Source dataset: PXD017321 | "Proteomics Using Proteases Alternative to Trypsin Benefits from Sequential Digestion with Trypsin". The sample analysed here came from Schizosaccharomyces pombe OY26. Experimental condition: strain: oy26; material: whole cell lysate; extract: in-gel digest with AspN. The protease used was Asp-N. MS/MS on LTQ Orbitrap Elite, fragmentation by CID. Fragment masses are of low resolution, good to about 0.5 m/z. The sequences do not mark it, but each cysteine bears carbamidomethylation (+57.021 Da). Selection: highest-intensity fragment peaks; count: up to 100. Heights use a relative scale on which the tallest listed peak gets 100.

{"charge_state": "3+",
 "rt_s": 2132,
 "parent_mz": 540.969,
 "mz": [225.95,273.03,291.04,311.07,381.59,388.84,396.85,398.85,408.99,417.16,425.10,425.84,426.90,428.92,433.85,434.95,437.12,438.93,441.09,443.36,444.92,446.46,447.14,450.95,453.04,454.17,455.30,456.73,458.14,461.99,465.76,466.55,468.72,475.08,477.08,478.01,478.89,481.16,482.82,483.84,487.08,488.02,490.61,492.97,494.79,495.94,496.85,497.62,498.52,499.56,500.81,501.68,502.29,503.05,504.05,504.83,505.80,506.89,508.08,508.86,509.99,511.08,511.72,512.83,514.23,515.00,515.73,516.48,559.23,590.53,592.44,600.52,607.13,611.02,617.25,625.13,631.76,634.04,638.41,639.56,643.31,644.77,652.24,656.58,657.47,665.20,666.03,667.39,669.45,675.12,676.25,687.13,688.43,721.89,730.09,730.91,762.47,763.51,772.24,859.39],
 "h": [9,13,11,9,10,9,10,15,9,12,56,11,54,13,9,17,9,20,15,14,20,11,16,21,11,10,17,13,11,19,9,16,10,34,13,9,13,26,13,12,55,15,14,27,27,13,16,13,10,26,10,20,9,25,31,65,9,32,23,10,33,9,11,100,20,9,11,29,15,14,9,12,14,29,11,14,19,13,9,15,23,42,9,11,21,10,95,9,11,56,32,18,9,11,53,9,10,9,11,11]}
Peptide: SGKKIEESPKFVKSG (high)
PTMs: none
Chemical formula: C72H121N19O23
Calculated monoisotopic mass: 1619.8883 Da
Bonds covered: 9 of 14
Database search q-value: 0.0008
Observed mass: 1619.885 Da
Residues whose order the peaks leave open: S1-K3, K10-V12, S14-G15
Peak annotations: 291.04 = y3, 762.47 = y7, 425.10 = y8++, 611.02 = y11++, 675.12 = y12++, 514.23 = b5, 643.31 = b6, 859.39 = b8, 478.89 = b9++, 666.03 = b12++, 730.09 = b13++